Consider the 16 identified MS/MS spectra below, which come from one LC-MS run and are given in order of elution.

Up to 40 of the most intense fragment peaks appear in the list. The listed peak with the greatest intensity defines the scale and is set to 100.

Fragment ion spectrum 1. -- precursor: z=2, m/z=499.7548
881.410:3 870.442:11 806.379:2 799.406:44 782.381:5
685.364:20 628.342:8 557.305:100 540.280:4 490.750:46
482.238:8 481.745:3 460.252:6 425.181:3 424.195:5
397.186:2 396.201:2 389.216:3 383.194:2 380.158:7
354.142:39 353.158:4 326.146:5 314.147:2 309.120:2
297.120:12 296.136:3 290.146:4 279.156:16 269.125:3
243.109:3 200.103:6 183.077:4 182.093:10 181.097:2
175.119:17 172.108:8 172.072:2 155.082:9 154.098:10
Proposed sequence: QANGAPAVDR
Probability: 0.99
Marked peaks:
y1 175.12
y2 290.15
y3 389.22
y4 460.25
y5 557.31
y5++ 279.16
y6 628.34
y7 685.36
y8 799.41
y9 870.44
b2 200.10
b3 314.15
y5-NH3 540.28
y8-NH3 782.38
b2-H2O 182.09
b2-NH3 183.08
b3-H2O 296.14
b3-NH3 297.12
b4-H2O 353.16
b4-NH3 354.14
b5-H2O 424.20
b5-NH3 425.18
b9-H2O 806.38
a2 172.11
precursor-H2O++ 490.75
int(NG) 172.07
int(ANG) 243.11
int(PAVD) 383.19

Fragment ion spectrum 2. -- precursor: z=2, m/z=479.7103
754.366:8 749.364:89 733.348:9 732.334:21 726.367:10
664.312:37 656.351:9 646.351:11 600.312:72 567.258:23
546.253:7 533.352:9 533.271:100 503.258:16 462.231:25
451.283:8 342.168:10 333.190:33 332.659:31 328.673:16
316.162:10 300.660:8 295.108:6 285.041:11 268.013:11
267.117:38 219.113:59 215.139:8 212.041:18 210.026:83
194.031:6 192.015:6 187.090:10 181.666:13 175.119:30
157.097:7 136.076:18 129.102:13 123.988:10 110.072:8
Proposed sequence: YMPSGM(ox)TR
Probability: 0.90
Marked peaks:
y1 175.12
y5 567.26
y6 664.31
y6++ 332.66
b2 295.11
y5-CH4SO 503.26
y6-CH4SO 600.31
y6-CH4SO++ 300.66
a2 267.12
Y immonium 136.08

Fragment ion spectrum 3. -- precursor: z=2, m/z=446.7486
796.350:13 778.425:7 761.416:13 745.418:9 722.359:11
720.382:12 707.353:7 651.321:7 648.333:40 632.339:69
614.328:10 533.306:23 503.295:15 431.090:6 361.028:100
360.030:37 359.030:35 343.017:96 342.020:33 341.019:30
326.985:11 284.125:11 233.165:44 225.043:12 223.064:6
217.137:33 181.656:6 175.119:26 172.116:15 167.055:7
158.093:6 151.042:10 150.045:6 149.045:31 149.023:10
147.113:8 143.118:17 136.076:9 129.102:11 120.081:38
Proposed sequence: FIEATGVR
Probability: 0.99
Marked peaks:
y1 175.12
y5 503.30
y6 632.34
y7 745.42
y1-NH3 158.09
y6-H2O 614.33
a2 233.17
F immonium 120.08

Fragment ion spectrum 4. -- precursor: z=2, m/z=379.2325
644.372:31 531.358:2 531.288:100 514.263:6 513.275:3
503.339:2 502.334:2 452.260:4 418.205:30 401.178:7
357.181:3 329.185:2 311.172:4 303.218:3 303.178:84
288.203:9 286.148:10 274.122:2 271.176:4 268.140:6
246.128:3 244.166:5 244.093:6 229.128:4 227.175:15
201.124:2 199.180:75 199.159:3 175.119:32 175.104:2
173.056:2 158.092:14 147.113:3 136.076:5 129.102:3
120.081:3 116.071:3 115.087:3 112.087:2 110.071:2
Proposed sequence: LLLDGAR
Probability: 0.99
Marked peaks:
y1 175.12
y3 303.18
y4 418.21
y5 531.29
y6 644.37
b2 227.18
y1-NH3 158.09
y2-NH3 229.13
y3-NH3 286.15
y4-NH3 401.18
y5-H2O 513.28
y5-NH3 514.26
a2 199.18
int(DG) 173.06
int(DGA) 244.09
R-NH3 immonium 112.09

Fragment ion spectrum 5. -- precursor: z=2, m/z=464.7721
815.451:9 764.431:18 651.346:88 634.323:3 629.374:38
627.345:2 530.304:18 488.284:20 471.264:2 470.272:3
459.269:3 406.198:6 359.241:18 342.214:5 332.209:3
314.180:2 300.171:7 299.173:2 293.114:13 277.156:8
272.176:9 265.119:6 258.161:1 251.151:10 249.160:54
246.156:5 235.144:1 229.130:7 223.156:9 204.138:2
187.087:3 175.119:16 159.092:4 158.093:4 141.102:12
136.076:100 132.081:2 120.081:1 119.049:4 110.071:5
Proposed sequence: IWVAQVGR
Probability: 0.99
Marked peaks:
y1 175.12
y4 459.27
y5 530.30
y6 629.37
y7 815.45
b2 300.17
b4 470.27
y1-NH3 158.09
y3-NH3 314.18
a2 272.18
int(VAQ) 299.17
W immonium 159.09
Likely also present: YLYEIAR/2 at m/z 464.25, with y2 246.16, b2 277.16, y3 359.24, y4 488.28, y5 651.35, y6 764.43

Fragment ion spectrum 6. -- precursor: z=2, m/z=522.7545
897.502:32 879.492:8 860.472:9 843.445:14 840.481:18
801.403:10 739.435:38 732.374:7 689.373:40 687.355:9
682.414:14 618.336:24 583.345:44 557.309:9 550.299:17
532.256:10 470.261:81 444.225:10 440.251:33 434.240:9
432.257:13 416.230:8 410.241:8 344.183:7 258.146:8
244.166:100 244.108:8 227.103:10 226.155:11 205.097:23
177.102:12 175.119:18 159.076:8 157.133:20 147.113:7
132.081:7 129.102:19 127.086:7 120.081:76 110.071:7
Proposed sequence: GWNHFLDR
Probability: 0.99
Marked peaks:
y1 175.12
y4 550.30
y5 687.36
y5++ 344.18
y6 801.40
b2 244.11
H immonium 110.07
F immonium 120.08
Likely also present: FGTGVLPEPK/2 at m/z 522.79, with y1 147.11, b2 205.10, y2 244.17, y4 470.26, y5 583.35, y6 682.41, y7 739.44, y8 840.48, y9 897.50

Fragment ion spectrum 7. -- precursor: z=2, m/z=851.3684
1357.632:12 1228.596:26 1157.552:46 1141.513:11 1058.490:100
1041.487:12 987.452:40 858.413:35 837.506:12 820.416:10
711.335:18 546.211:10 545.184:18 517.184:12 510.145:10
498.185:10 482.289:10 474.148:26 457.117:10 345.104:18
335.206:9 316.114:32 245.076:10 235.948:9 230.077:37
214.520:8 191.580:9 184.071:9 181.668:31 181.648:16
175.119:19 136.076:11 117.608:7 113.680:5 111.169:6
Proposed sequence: NDDEAVAEFNATYSR
Probability: 0.99
Marked peaks:
y1 175.12
y6 711.34
y7 858.41
y8 987.45
y9 1058.49
y10 1157.55
y11 1228.60
y12 1357.63
b2 230.08
b3 345.10
b4 474.15
b5 545.18
b4-NH3 457.12
int(DE) 245.08
int(DEA) 316.11
Y immonium 136.08

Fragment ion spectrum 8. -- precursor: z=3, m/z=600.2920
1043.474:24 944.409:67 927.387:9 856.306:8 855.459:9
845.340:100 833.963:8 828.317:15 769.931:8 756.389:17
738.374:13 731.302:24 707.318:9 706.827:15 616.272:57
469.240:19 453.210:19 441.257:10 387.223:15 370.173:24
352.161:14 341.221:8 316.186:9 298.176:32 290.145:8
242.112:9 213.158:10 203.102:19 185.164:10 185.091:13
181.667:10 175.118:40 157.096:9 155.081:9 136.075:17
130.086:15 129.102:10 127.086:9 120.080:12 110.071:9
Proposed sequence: TTIAPGSQVVNDYYDR
Probability: 0.99
Marked peaks:
y1 175.12
y2 290.15
y3 453.21
y4 616.27
y5 731.30
y6 845.34
y7 944.41
y8 1043.47
y12++ 706.83
b2 203.10
b3 316.19
b4 387.22
b8 756.39
b9 855.46
y6-NH3 828.32
y7-NH3 927.39
b2-H2O 185.09
b3-H2O 298.18
b8-H2O 738.37
int(PG-CO) 127.09
int(PG) 155.08
int(PGS) 242.11
int(PGSQ) 370.17
int(PGSQV) 469.24
Y immonium 136.08

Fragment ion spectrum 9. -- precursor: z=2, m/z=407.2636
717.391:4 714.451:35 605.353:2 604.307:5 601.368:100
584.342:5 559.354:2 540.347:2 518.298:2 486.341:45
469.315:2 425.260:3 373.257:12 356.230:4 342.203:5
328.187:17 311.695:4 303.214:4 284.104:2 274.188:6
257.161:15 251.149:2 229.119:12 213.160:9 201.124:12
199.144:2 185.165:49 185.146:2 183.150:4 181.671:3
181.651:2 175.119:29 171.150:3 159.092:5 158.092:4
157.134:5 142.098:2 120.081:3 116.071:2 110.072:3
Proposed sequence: VLDLVVR
Probability: 0.99
Marked peaks:
y1 175.12
y2 274.19
y3 373.26
y4 486.34
y5 601.37
y6 714.45
b2 213.16
b3 328.19
y1-NH3 158.09
y2-NH3 257.16
y3-NH3 356.23
y4-NH3 469.32
y5-NH3 584.34
a2 185.17
int(VV-CO) 171.15
int(VV) 199.14
int(LD-CO) 201.12
int(LD) 229.12
int(LDL) 342.20

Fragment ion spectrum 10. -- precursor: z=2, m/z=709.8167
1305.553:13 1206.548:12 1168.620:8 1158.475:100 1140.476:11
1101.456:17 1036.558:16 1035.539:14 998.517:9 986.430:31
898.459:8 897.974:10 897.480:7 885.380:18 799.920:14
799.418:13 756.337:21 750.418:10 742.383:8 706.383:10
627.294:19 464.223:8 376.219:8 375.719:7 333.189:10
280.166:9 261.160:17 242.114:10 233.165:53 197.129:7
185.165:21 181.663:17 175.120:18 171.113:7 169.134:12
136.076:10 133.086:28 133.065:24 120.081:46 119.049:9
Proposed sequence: LFGDTEEYMTGR
Probability: 0.99
Marked peaks:
y1 175.12
y3 333.19
y5 627.29
y6 756.34
y7 885.38
y8 986.43
y9 1101.46
y10 1158.48
y11 1305.55
b2 261.16
y10-H2O 1140.48
a2 233.17
F immonium 120.08
Y immonium 136.08

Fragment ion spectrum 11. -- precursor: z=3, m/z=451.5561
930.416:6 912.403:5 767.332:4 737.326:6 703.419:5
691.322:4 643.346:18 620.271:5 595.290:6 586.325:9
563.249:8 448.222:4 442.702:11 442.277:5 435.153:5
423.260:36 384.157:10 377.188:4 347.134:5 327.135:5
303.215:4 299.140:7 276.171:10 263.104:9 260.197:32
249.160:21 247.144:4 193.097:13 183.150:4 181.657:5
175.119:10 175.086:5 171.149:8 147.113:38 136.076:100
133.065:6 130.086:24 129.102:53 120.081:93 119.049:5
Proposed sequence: FKFDGDGYYLK
Probability: 0.99
Marked peaks:
y1 147.11
y2 260.20
y3 423.26
y4 586.33
y5 643.35
b2 276.17
b5 595.29
b7 767.33
y1-H2O 129.10
y1-NH3 130.09
int(FD) 263.10
int(YY-CO) 299.14
int(YY) 327.14
int(GYY) 384.16
int(FDGD) 435.15
int(KFDG) 448.22
F immonium 120.08
Y immonium 136.08

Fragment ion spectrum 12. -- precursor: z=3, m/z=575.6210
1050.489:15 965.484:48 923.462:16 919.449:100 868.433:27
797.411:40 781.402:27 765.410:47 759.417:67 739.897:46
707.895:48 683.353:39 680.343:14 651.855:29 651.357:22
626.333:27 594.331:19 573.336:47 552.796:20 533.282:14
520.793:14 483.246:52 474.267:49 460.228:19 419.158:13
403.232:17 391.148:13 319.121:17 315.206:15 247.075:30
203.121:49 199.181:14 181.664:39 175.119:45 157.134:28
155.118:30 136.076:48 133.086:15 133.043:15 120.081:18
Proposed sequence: MDLNFSM(ox)VTRPIER
Probability: 0.90
Marked peaks:
y1 175.12
y9++ 552.80
y10++ 626.33
y11++ 683.35
y12++ 739.90
y13++ 797.41
b2 247.08
y10-CH4SO++ 594.33
y11-CH4SO++ 651.36
y12-CH4SO++ 707.90
y13-CH4SO++ 765.41
F immonium 120.08
y11-CH4SO++ M+1 651.86
Likely also present: ALPSTFATWR/2 at m/z 575.31, with y4 533.28, y6 781.40, y7 868.43, y8 965.48

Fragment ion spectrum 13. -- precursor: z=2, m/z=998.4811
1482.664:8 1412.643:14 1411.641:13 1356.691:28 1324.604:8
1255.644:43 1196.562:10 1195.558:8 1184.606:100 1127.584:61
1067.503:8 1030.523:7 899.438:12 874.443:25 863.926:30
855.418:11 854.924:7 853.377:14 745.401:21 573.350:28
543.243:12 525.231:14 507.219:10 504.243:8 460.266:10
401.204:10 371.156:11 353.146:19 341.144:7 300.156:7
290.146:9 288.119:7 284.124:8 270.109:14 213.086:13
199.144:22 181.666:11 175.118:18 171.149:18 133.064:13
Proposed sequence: LTGELASEQTLSFDVDRD
Probability: 0.90
Marked peaks:
y2 290.15
y4 504.24
y7 853.38
y9 1067.50
y10 1195.56
y11 1324.60
y12 1411.64
y13 1482.66
b4 401.20
y10 M+1 1196.56
y12 M+1 1412.64
Likely also present: VVAPDGTTAGPGVEGDLWVR/2 at m/z 998.51, with y1 175.12, b2 199.14, y3 460.27, y4 573.35, y6 745.40, y7 874.44, y10 1127.58, y11 1184.61, y12 1255.64, y13 1356.69

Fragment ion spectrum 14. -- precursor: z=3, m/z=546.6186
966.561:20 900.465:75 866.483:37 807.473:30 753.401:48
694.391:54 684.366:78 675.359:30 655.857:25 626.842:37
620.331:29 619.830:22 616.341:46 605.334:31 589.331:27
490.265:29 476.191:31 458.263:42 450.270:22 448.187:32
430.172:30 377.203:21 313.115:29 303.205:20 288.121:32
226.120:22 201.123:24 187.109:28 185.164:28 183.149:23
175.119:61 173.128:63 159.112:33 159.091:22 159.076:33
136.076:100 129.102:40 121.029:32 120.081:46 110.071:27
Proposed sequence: GDVGTGWVLHAEGALR
Probability: 0.90
Marked peaks:
y1 175.12
y6 616.34
y7 753.40
y7++ 377.20
y8 866.48
H immonium 110.07
W immonium 159.09

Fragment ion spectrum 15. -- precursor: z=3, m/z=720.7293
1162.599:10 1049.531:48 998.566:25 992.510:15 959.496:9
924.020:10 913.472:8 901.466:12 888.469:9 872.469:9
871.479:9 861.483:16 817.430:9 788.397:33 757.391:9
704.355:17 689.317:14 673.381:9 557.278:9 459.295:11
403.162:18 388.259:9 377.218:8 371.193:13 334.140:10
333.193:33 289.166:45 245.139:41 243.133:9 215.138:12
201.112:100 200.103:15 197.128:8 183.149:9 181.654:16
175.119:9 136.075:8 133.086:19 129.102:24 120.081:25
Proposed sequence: LKPAFEGLAALGGFDDVALQK
Probability: 0.90
Marked peaks:
y3 388.26
y4 459.30
y6 673.38
y9 992.51
y10 1049.53
y11 1162.60
b10 998.57
y1-H2O 129.10
b4-NH3++ 197.13
int(FEG) 334.14
int(EGLA) 371.19
F immonium 120.08

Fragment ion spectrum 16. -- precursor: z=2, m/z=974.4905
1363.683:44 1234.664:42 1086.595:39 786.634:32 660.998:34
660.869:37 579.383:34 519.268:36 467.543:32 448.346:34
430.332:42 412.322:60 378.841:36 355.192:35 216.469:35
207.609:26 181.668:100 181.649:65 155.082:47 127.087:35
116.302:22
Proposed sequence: GPLSTEEATTELLSWWK
Probability: 0.90
Marked peaks:
y3 519.27
y10 1234.66
y11 1363.68
b2 155.08
b4 355.19
a2 127.09

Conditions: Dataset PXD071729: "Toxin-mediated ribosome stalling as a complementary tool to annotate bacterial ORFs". Taxonomy: Mycobacterium tuberculosis H37Rv. Proteolysis: trypsin. Note that the instrument was Orbitrap Eclipse.